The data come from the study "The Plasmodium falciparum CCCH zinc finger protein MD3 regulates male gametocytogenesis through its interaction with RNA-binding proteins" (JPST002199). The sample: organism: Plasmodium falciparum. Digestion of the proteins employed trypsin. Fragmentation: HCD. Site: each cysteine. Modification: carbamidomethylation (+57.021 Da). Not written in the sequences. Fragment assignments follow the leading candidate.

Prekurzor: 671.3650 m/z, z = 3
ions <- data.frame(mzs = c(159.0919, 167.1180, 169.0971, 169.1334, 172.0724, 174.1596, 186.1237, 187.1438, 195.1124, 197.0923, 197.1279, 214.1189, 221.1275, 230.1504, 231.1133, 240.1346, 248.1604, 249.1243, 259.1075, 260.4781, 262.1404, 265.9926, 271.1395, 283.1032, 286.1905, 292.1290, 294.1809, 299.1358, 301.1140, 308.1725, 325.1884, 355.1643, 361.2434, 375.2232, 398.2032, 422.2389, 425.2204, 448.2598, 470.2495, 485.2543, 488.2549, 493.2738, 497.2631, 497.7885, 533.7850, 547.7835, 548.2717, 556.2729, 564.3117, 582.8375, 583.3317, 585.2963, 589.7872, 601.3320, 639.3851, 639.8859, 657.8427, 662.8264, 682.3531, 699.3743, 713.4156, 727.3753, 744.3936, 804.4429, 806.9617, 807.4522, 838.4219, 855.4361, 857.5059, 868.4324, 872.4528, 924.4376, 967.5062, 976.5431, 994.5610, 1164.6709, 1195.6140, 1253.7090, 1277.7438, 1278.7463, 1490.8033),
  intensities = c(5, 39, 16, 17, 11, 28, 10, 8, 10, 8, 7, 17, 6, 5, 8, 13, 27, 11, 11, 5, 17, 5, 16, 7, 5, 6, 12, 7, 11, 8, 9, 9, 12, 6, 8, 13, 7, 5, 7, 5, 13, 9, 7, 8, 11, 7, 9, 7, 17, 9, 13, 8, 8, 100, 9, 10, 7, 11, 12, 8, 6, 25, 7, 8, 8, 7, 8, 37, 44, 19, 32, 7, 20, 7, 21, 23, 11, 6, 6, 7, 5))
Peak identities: 186.12 [a2], 197.09 [b2-17], 214.12 [b2], 230.15 [y2-18], 248.16 [y2], 271.14 [b3], 283.10 [internal-NGE-18], 299.14 [internal-PSN], 301.11 [internal-NGE], 308.17 [internal-GIH], 361.24 [y3], 398.20 [internal-PSNV], 497.79 [y9^2+], 582.84 [y11^2+], 639.39 [y12^2+], 639.89 [y12^2+ isotope], 806.96 [y15^2+], 857.51 [y8], 976.54 [y9-18], 994.56 [y9], 1164.67 [y11], 1277.74 [y12], 1278.75 [y12 isotope]
Plausible peptides:
  VNGESTFIGIHPSNVVLTK: favoured, 70%
  VNGESTFIGIHPSNVVITK: outside chance, 30%
The I/L forms fit the peaks equally well.
Neutral mass: 2011.073 Da